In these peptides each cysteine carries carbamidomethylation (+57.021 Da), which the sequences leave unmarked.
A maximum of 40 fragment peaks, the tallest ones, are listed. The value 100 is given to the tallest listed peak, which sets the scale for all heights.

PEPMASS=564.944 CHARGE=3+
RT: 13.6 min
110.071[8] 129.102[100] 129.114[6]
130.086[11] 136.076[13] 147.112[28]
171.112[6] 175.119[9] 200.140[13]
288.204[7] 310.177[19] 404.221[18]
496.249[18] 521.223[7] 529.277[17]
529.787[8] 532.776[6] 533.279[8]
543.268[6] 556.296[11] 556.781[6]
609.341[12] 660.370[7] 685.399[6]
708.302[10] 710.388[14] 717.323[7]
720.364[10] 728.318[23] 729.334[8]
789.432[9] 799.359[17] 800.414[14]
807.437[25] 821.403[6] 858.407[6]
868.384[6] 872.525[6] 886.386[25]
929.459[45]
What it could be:
* RPEETDASPTLSAYR (99%)
Mods: none | Molecular formula: C71H113N21O27 | Monoisotopic mass: 1691.8115 Da | Explained intensity: 34% | Bond coverage: 7 of 14 | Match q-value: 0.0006 | Neutral mass: 1691.810 Da | Order not fixed by the main ion series: R1-D6, S12-Y14
Peaks accounted for:
a1 129.114
imm Y 136.076
y1 175.119
y7^2 404.221
y4 496.249
y5 609.341
y6 710.388
b6 728.318
y7-18 789.432
b7 799.359
y7 807.437
b8-18 868.384
b8 886.386

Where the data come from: The specimen is from Scophthalmus maximus. The sample: material: liver lipid droplets; time: 48 hours post-injection; treatment: PBS injection (control). The proteins had been digested by trypsin. Acquisition details: instrument Q Exactive HF, fragmentation HCD.